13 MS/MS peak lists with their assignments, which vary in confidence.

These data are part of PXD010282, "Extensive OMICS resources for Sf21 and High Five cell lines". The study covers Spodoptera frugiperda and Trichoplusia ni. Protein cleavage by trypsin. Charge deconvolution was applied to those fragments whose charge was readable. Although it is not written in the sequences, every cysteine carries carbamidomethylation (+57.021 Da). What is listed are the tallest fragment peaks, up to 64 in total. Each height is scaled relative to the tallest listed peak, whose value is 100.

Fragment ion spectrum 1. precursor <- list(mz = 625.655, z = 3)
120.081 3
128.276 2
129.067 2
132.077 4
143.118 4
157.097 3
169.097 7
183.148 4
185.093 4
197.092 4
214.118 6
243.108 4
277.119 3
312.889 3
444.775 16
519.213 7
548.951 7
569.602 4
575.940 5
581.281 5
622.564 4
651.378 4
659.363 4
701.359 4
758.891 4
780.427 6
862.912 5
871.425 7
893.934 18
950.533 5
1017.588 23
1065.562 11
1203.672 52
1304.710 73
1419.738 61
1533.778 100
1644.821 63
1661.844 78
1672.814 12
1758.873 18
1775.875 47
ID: VNQNDTWESFLRPLR
How sure: high, 99%
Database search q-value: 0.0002
Peak labels:
| m/z | ion |
|---|---|
| 120.081 | imm(F) |
| 197.092 | b2-NH3 |
| 214.118 | b2 |
| 243.108 | int(NQ) |
| 444.775 | y7++ |
| 701.359 | y11-H2O++ |
| 758.891 | y12-NH3++ |
| 1017.588 | y8 |
| 1203.672 | y9 |
| 1304.710 | y10 |
| 1419.738 | y11 |
| 1533.778 | y12 |
| 1644.821 | y13-NH3 |
| 1661.844 | y13 |
| 1758.873 | y14-NH3 |
| 1775.875 | y14 |

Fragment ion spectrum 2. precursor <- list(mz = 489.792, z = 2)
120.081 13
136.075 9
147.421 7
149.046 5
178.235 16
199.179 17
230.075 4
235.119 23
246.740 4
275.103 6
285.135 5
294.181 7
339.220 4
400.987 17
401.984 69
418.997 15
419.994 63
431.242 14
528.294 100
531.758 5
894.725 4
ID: (pyro)-QLLIPHFK
How sure: fairly high, 90%
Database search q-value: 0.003
Peak labels:
| m/z | ion |
|---|---|
| 120.081 | imm(F) |
| 294.181 | y2 |
| 431.242 | y3 |
| 528.294 | y4 |

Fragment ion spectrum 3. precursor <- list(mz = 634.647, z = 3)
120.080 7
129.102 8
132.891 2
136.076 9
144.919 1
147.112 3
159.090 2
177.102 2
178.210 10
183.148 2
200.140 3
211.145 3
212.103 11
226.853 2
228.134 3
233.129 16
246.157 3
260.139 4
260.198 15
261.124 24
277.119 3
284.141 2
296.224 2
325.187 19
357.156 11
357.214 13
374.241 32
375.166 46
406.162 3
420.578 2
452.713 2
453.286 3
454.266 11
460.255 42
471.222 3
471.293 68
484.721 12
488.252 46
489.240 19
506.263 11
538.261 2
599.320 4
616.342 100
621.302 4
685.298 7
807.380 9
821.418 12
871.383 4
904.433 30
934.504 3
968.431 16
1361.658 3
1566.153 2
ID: GFKPLYDIPWM(ox)YEAR
How sure: fairly high, 90%
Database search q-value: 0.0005
Peak labels:
| m/z | ion |
|---|---|
| 120.080 | imm(F) |
| 136.076 | imm(Y) |
| 159.090 | imm(W) |
| 177.102 | a2 |
| 246.157 | y2 |
| 261.124 | y4-NH3++ |
| 484.721 | y7++ |
| 538.261 | y4 |
| 621.302 | y5-CH4SO |
| 685.298 | y5 |
| 807.380 | y6-CH4SO |
| 821.418 | b7 |
| 871.383 | y6 |
| 904.433 | y7-CH4SO |
| 934.504 | b8 |
| 968.431 | y7 |

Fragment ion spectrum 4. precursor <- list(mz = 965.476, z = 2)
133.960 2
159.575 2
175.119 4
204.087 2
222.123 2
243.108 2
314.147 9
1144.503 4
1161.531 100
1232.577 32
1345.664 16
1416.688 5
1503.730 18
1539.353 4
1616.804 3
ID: ANQLSALAPNASTCNLER
How sure: fairly high, 90%
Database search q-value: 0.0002
Peak labels:
| m/z | ion |
|---|---|
| 175.119 | y1 |
| 243.108 | int(NQ) |
| 314.147 | b3 |
| 1144.503 | y10-NH3 |
| 1161.531 | y10 |
| 1232.577 | y11 |
| 1345.664 | y12 |
| 1416.688 | y13 |
| 1503.730 | y14 |
| 1616.804 | y15 |

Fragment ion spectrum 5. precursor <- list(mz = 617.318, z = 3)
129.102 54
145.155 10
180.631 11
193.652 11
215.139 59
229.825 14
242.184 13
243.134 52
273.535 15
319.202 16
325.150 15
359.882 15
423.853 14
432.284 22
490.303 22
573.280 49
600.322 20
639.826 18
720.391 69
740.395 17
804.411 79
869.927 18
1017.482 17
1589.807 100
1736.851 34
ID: LEESLKDDSLTESQKK
How sure: fairly high, 90%
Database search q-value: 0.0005
Peak labels:
| m/z | ion |
|---|---|
| 129.102 | y1-H2O |
| 215.139 | a2 |
| 243.134 | b2 |
| 490.303 | y4 |
| 639.826 | y11++ |
| 720.391 | y6 |
| 804.411 | y14++ |
| 1017.482 | b9 |
| 1589.807 | y14-H2O |
| 1736.851 | y15 |

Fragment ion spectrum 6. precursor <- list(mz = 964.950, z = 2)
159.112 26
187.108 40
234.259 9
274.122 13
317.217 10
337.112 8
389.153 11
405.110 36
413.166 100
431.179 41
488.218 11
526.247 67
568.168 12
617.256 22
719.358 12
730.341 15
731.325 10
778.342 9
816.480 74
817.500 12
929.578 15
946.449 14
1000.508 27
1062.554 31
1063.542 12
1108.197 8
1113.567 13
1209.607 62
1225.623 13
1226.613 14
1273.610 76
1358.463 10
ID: SVLCDEYVPFNEELSK
How sure: fairly high, 90%
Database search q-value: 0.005
Peak labels:
| m/z | ion |
|---|---|
| 159.112 | a2 |
| 187.108 | b2 |
| 719.358 | y6 |
| 946.449 | y8-NH3 |
| 1062.554 | y9 |
| 1225.623 | y10 |

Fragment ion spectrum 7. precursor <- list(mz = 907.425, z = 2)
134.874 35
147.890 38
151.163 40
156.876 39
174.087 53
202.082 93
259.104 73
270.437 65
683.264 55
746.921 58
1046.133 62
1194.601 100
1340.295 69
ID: NSGFDVFNALDLMENK
How sure: low, 60%
Peak labels:
| m/z | ion |
|---|---|
| 174.087 | a2 |
| 202.082 | b2 |
| 259.104 | b3 |
| 1194.601 | y10 |

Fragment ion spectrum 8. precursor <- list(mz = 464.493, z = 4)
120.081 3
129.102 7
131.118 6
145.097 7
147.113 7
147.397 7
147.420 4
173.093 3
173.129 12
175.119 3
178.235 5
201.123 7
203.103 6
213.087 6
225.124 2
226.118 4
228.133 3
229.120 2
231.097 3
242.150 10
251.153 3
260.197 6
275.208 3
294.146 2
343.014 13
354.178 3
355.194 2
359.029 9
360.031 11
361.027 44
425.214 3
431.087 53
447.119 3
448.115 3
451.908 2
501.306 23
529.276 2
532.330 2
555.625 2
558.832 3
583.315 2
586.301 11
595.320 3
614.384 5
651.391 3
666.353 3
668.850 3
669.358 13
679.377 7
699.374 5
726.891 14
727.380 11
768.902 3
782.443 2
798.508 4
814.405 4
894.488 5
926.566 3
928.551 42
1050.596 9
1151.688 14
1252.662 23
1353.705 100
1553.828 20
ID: ATETVTSDRPHQLIMR
How sure: high, 99%
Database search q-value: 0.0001
Peak labels:
| m/z | ion |
|---|---|
| 145.097 | a2 |
| 173.093 | b2 |
| 175.119 | y1 |
| 451.908 | y11+++ |
| 532.330 | y4 |
| 583.315 | y9++ |
| 595.320 | y15+++ |
| 668.850 | y11-NH3++ |
| 726.891 | y12++ |
| 768.902 | y13-NH3++ |
| 894.488 | y7 |
| 1050.596 | y8 |
| 1252.662 | y10 |
| 1353.705 | y11 |
| 1553.828 | y13 |

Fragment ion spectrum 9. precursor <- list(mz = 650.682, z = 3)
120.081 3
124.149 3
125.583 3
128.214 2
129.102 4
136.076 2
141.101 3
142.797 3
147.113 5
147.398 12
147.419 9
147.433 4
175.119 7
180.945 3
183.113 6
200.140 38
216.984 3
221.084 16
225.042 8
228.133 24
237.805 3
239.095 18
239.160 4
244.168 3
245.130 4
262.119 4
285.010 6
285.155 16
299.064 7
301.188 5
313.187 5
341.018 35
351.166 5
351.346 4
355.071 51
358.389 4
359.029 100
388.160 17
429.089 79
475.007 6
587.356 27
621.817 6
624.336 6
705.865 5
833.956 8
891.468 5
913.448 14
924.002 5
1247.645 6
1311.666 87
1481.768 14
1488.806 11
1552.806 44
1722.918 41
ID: NLGLAAVPLHGQM(ox)SQNKR
How sure: fairly high, 90%
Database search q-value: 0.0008
Peak labels:
| m/z | ion |
|---|---|
| 175.119 | y1 |
| 200.140 | a2 |
| 228.133 | b2 |
| 285.155 | b3 |
| 313.187 | int(GLAA) |
| 705.865 | y12++ |
| 1311.666 | y11 |
| 1481.768 | y13 |
| 1488.806 | y14-CH4SO |
| 1552.806 | y14 |
| 1722.918 | y16 |

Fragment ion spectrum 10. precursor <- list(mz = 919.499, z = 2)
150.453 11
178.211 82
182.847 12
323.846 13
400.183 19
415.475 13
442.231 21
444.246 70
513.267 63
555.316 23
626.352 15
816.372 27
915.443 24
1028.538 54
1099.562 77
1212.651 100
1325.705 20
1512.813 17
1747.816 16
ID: AAIADAIIALVEENPEAK
How sure: fairly high, 90%
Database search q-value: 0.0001
Peak labels:
| m/z | ion |
|---|---|
| 442.231 | b5 |
| 444.246 | y4 |
| 513.267 | b6 |
| 626.352 | b7 |
| 816.372 | y7 |
| 915.443 | y8 |
| 1028.538 | y9 |
| 1099.562 | y10 |
| 1212.651 | y11 |

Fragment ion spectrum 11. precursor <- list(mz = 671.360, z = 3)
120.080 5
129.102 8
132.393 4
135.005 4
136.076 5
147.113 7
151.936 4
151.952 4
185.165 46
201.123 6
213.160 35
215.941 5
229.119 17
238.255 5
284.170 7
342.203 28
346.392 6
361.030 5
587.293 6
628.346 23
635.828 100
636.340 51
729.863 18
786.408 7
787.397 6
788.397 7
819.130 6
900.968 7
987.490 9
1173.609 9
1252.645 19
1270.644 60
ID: IVEVLGMPPDHLLDQAHK
How sure: fairly high, 90%
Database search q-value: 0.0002
Peak labels:
| m/z | ion |
|---|---|
| 129.102 | y1-H2O |
| 147.113 | y1 |
| 185.165 | a2 |
| 201.123 | int(VE-CO) |
| 213.160 | b2 |
| 229.119 | int(VE) |
| 284.170 | y2 |
| 342.203 | b3 |
| 587.293 | y10++ |
| 635.828 | y11++ |
| 729.863 | y13++ |
| 786.408 | y14++ |
| 1173.609 | y10 |
| 1252.645 | y11-H2O |
| 1270.644 | y11 |

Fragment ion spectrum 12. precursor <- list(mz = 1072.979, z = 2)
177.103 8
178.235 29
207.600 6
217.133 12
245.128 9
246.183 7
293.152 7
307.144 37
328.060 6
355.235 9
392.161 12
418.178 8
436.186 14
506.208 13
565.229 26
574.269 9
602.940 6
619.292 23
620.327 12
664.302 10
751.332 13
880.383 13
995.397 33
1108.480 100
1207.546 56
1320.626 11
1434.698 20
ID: GFDPFM(ox)NLVLDESVEECK
How sure: high, 99%
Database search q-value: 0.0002
Peak labels:
| m/z | ion |
|---|---|
| 177.103 | a2 |
| 217.133 | int(PF-CO) |
| 245.128 | int(PF) |
| 307.144 | y2 |
| 392.161 | int(PFM(ox)) |
| 418.178 | y3-H2O |
| 436.186 | y3 |
| 506.208 | int(PFM(ox)N) |
| 565.229 | y4 |
| 619.292 | int(PFM(ox)NL) |
| 664.302 | y5 |
| 751.332 | y6 |
| 880.383 | y7 |
| 995.397 | y8 |
| 1108.480 | y9 |
| 1207.546 | y10 |
| 1320.626 | y11 |
| 1434.698 | y12 |

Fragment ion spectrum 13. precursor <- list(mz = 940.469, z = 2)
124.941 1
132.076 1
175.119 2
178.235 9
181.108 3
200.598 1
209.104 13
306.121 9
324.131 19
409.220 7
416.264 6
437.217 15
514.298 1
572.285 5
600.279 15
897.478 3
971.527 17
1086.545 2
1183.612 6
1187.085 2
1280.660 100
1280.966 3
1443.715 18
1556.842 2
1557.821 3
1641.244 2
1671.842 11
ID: HADIYPPDAQLQDIQR
How sure: high, 99%
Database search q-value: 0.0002
Peak labels:
| m/z | ion |
|---|---|
| 175.119 | y1 |
| 181.108 | a2 |
| 209.104 | b2 |
| 306.121 | b3-H2O |
| 324.131 | b3 |
| 409.220 | a4 |
| 416.264 | y3 |
| 437.217 | b4 |
| 572.285 | a5 |
| 600.279 | b5 |
| 971.527 | y8 |
| 1086.545 | y9 |
| 1183.612 | y10 |
| 1280.660 | y11 |
| 1443.715 | y12 |
| 1671.842 | y14 |